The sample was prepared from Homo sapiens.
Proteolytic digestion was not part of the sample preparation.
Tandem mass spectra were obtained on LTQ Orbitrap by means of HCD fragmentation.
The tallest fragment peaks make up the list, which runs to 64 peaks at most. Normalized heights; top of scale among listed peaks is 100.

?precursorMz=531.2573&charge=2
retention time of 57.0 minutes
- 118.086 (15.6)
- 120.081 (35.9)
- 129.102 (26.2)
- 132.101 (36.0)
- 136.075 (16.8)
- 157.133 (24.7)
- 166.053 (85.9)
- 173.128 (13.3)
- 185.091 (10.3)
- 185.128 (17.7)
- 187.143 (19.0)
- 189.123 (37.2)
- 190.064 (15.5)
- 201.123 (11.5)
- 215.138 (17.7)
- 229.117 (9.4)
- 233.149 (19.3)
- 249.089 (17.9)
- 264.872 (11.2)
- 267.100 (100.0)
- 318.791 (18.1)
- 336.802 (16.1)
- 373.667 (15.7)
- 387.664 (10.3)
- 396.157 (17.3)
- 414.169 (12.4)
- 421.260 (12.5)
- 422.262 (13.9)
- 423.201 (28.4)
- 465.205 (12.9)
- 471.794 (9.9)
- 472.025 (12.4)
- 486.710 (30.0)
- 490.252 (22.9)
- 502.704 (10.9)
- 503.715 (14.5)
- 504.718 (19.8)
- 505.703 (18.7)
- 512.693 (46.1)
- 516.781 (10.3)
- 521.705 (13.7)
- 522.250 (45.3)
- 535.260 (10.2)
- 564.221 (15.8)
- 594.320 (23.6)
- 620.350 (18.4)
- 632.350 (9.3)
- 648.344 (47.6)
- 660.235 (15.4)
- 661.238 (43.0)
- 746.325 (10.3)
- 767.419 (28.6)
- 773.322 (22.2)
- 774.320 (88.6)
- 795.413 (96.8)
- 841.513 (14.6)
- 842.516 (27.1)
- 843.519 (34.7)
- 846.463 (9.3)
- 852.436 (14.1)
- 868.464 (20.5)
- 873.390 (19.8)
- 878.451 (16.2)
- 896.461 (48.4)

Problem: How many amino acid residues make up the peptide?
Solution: Length: 9 residues.

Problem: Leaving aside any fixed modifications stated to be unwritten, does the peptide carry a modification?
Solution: Yes. Mods: oxidation on M9.

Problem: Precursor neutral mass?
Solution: The calculation (m/z − 1.00728) × 2 returns 1060.500 Da.

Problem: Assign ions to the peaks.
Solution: 166.053 [y1], 267.100 [y2], 414.169 [y3], 535.260 [b5], 648.344 [b6], 795.413 [b7], 896.461 [b8], 249.089 [y2-H2O], 396.157 [y3-H2O], 878.451 [b8-H2O], 620.350 [a6], 767.419 [a7], 868.464 [a8], 522.250 [prec-H2O++], 120.081 [Imm-F], 136.075 [Imm-Y]

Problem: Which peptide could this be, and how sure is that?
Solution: GRYGTLFTM(+15.99) - 98%